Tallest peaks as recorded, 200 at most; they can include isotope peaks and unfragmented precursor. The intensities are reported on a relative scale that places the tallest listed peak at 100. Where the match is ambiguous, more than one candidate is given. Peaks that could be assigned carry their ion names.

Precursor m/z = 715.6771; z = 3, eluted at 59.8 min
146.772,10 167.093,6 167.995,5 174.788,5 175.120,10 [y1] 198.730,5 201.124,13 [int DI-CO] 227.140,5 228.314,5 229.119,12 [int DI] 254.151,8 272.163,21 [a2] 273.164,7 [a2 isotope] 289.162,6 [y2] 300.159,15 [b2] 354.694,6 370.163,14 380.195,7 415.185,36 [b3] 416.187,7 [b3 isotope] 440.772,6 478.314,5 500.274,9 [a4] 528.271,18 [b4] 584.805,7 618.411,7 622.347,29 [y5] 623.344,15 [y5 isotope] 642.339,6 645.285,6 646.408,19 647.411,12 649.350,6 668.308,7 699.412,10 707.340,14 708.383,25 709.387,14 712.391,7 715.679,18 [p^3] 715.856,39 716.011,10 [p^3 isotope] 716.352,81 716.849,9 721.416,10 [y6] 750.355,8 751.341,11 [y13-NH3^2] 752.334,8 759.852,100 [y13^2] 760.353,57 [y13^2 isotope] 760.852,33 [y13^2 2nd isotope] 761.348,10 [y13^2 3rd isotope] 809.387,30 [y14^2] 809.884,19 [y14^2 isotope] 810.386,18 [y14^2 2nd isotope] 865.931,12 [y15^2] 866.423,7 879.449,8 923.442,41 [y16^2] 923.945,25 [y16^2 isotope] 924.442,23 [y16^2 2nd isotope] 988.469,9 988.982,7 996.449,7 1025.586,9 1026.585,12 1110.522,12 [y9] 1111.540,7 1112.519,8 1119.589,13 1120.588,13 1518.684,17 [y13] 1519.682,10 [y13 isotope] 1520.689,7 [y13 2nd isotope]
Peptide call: [Carbamidomethyl]-LEDIVPSSHNC[Carbamidomethyl]DVPHVNR
Estimated confidence: toss-up
Close rivals: LE[Carbamidomethyl]DIVPSSHNC[Carbamidomethyl]DVPHVNR, long shot
Measured neutral mass: 2144.009 Da

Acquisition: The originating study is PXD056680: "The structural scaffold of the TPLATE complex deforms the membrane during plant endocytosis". The sample derives from Arabidopsis thaliana. The proteins had been digested by trypsin.